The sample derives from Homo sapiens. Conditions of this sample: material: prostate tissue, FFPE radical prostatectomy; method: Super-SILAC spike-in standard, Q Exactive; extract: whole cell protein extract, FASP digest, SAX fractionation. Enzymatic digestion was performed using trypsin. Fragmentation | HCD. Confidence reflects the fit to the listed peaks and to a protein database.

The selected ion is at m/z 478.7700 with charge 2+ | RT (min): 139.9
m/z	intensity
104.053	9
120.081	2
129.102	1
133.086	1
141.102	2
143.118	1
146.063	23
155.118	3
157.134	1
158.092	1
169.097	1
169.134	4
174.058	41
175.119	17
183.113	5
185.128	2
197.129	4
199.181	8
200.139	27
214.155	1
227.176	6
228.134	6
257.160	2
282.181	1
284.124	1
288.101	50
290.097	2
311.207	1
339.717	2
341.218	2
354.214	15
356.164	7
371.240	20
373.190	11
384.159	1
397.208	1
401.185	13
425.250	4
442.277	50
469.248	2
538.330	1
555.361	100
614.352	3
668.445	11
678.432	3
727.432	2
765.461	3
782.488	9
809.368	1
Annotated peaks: Imm-M 104.053; int AP-CO 141.102; int LA-CO 157.134; y1-NH3+ 158.092; int AP 169.097; int PV-CO 169.134; y1+ 175.119; int LA 185.128; int PV 197.129; int IL-CO 199.181; int NI-CO 200.139; int IL 227.176; int NI 228.134; y2-NH3+ 257.160; int LAP 282.181; int NIL 341.218; y3-NH3+ 354.214; y3+ 371.240; y4-NH3+ 425.250; y4+ 442.277; y5-NH3+ 538.330; y5+ 555.361; y6+ 668.445; y7-NH3+ 765.461; y7+ 782.488
Best hit: (carb)-MNILAPVR [99%]
PTMs: carbamylation on the N-terminus
Molecular formula: C41H73N13O11S
Calculated monoisotopic mass: 955.5273 Da
Explained intensity: 63%
Bond coverage: 6 of 7
From protein: Ras-related protein Rab-34 (RAB34, Q9BZG1)
Taxon: Homo sapiens
Precursor neutral mass: 955.525 Da
Order taken from the database: P6-V7